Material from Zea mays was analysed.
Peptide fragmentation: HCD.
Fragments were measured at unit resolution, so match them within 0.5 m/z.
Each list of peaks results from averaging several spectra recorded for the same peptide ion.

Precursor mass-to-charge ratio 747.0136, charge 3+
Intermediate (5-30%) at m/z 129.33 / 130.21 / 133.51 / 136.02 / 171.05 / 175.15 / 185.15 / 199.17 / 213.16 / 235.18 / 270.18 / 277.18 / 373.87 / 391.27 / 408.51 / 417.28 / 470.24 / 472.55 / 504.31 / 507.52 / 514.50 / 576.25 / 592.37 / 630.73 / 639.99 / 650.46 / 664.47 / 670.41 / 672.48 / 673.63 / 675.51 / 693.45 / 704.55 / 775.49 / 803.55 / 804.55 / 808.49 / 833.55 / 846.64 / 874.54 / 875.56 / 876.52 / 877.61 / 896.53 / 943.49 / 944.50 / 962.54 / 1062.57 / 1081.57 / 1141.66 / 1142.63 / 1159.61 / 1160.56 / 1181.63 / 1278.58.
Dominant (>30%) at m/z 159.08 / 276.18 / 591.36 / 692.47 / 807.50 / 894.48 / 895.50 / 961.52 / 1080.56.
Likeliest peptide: AGPDEPHVASPTWSDTSLDTR (confidence 0.99)
Calculated monoisotopic mass: 2238.0189 Da
Intensity explained: 76%
Cleavages seen: 15 of 20
Fragment annotation: imm(W) at 159.08, b4(2+) at 171.05, y1 at 175.15, y2 at 276.18, y3 at 391.27, b5 at 470.24, y4 at 504.31, y5 at 591.36, y5 13C at 592.37, y11-H2O(2+) at 630.73, y11(2+) at 639.99, b13-H2O(2+) at 664.47, b13(2+) at 673.63, y6 at 692.47, y6 13C at 693.45, y19(3+) or b7 at 704.55, a8 at 775.49, b8 at 803.55, b8 13C at 804.55, y7 at 807.50, y7 13C at 808.49, b9 at 874.54, b9 13C at 875.56, y8-H2O or y16-H2O(2+) at 876.52, y8 at 894.48, y8 13C at 895.50, b10-H2O at 943.49, b10-H2O 13C at 944.50, b10 at 961.52, b10 13C at 962.54, y9-H2O at 1062.57, y9 at 1080.56, y9 13C at 1081.57, b12 at 1159.61, b12 13C at 1160.56, y10 at 1181.63, y11 at 1278.58